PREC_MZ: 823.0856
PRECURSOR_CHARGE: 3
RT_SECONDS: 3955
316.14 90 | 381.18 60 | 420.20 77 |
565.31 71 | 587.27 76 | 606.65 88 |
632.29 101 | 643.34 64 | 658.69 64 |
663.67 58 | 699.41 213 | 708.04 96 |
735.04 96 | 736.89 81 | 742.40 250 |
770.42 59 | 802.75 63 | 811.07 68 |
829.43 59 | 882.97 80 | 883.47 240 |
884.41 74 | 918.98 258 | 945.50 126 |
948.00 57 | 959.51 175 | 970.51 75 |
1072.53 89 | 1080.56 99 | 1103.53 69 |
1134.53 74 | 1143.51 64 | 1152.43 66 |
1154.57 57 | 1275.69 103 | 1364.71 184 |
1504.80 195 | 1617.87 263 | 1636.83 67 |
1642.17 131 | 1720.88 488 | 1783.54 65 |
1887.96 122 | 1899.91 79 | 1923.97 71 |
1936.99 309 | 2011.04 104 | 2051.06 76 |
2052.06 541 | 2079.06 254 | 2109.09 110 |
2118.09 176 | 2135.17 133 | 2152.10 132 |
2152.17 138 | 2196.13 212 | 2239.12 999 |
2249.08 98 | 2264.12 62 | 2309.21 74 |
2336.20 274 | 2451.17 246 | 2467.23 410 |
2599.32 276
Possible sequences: unknown
Neutral mass: 2466.235 Da

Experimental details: The sample originates from Homo sapiens. Sample details: material: esophageal biopsy. The digesting enzyme was trypsin. The instrument was timsTOF Pro 2.